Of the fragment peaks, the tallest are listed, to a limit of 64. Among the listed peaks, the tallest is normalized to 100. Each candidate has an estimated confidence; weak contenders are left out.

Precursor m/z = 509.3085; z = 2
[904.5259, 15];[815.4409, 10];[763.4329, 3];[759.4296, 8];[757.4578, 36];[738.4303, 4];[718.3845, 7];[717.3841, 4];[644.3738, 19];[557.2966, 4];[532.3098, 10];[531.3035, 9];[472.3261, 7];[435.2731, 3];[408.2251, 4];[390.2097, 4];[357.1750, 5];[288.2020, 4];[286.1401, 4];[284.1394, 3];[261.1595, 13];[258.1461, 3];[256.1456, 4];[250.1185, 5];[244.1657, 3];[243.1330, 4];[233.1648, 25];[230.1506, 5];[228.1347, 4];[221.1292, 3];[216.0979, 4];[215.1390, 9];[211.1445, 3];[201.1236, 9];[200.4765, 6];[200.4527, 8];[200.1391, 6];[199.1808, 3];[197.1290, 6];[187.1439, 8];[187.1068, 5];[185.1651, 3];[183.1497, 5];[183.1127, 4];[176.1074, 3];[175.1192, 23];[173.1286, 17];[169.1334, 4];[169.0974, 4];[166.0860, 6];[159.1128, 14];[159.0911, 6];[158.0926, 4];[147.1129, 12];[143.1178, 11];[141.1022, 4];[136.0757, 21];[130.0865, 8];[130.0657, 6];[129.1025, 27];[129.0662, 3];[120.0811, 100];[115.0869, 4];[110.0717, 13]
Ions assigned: {"y(1)": 175.12, "y(2)": 288.20, "y(4)": 472.33, "y(5)": 644.37, "y(6)": 757.46, "y(7)": 904.53, "b(2)": 261.16, "y(1)-17": 158.09, "a(2)": 233.16, "int(LD[Carbamidomethyl]-28)": 258.15, "int(LD[Carbamidomethyl])": 286.14, "int(LD[Carbamidomethyl]A)": 357.18, "Imm-F": 120.08}
Top candidate: IFLD[Carbamidomethyl]ALLR
Confidence: 90%
Lower-ranked matches: none close
Mods: carbamidomethylation on D4
Calculated mass: 1016.6019 Da
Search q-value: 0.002
Protein match: Apolipophorin (GEV33_014302, A0A8J6LD42)
Position in protein: 355-362
Taxon: Tenebrio molitor
Stretches of unproven order: A5-L6

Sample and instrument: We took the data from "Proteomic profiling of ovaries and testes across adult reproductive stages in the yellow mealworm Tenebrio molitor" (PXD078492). Derived from Tenebrio molitor. Cleavage enzyme: trypsin. Run on Q Exactive HF, fragmented with HCD.